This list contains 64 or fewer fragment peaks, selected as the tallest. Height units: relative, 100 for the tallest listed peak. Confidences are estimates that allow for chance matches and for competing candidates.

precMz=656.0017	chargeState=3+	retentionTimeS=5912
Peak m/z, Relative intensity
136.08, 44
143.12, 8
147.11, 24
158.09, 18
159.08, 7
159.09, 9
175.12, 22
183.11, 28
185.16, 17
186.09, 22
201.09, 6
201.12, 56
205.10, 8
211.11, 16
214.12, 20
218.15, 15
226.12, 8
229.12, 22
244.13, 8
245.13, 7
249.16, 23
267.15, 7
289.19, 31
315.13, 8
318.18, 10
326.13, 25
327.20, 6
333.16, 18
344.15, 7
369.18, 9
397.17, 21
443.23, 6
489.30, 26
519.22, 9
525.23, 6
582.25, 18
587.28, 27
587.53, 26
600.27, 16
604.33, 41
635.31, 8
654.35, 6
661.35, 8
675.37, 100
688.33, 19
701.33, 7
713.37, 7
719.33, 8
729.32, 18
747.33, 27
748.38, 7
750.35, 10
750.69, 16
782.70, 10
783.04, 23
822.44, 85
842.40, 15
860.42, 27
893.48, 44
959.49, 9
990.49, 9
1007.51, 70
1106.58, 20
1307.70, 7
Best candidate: EVDAQGFLVNAFADTVAAK (very high, 99%)
Modified residues: none
Formula: C88H136N22O29
Calculated monoisotopic mass: 1964.9844 Da
Error: -0.6 ppm
Backbone bonds with an ion: 14 of 18
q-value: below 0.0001
Protein's organism: Paracoccus denitrificans
Annotated peaks: y7 675.37, y8 822.44, y10 1007.51, a2 201.12, y9 893.48, y6 604.33, y3 289.19, b8 860.42, b7 747.33, y5 489.30, b3-H2O 326.13, y1 147.11, b2 229.12, internal QG 186.09, b4-H2O 397.17, y11 1106.58, internal VN 214.12, internal QG-CO 158.09, internal QGF 333.16, b7-H2O 729.32, b6-H2O 582.25, b6 600.27, b2-H2O 211.11, b8-H2O 842.40, y2 218.15, internal GFL 318.18, y10-NH3 990.49, b9 959.49, internal GF 205.10, a7 719.33, internal DAQ 315.13, b3 344.15, b5-H2O 525.23, internal LVN 327.20

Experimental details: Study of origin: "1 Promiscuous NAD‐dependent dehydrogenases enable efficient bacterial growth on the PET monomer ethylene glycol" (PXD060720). This one is from Paracoccus denitrificans SD1. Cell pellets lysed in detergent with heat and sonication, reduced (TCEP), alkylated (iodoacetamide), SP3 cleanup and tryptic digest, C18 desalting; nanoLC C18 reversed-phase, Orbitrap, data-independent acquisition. Sample conditions: material: cells. The proteins had been digested by trypsin. Tandem mass spectra were obtained on Orbitrap Exploris 480 by means of HCD fragmentation.